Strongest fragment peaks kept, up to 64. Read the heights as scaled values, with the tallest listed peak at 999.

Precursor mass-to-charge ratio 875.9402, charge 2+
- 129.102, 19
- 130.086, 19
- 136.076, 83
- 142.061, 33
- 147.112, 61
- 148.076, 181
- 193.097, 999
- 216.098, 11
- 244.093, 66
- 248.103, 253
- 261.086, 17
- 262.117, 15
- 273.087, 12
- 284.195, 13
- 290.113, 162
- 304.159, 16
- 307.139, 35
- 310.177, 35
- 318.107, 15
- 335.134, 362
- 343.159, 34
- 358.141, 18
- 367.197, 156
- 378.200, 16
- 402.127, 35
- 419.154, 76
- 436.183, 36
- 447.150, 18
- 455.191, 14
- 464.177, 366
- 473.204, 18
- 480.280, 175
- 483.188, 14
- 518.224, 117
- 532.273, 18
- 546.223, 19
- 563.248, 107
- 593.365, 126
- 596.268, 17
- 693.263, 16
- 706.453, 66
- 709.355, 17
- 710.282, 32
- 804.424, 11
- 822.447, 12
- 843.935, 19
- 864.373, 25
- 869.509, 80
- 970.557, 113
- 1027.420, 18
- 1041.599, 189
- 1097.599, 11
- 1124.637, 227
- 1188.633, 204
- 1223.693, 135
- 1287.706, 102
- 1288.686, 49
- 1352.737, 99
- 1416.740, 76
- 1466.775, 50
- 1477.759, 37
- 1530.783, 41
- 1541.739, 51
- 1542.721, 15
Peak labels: y1-H2O (129.102); y1-NH3 (130.086); imm Y (136.076); y1 (147.112); a1 (193.097); internal-NE-CO (216.098); internal-NE (244.093); internal-LLG (284.195); a2 (307.139); y2 (310.177); b2-NH3 (318.107); b2 (335.134); internal-NEV (343.159); y3 (367.197); internal-TYL (378.200); a3 (436.183); b3-NH3 (447.150); b3 (464.177); y4 (480.280); internal-M[+15.9949]ATY (483.188); b4-NH3 (546.223); b4 (563.248); y5 (593.365); y6 (706.453); b5 (710.282); precursor-CH4SO++ (843.935); y7 (869.509); y8 (970.557); b8-H2O (1027.420); y9 (1041.599); y10-CH4SO (1124.637); y10 (1188.633); y11-CH4SO (1223.693); y11 (1287.706); y12-CH4SO (1352.737); y12 (1416.740); y13 (1530.783)
Peptide matches:
1. [+57.0215]-YNEVM[+15.9949]ATYLLLGYK	0.75
Observed mass: 1749.866 Da

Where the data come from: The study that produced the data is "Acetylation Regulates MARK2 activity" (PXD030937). Sample source (organism): Homo sapiens. Recorded for this sample: strain: 293A; material: immunopurified MARK2 gel band from transfected cells; genotype: MARK2-K82R (kinase inactive) overexpression. The enzyme used for digestion was trypsin. MS2 spectra: HCD, acquired on Q Exactive HF.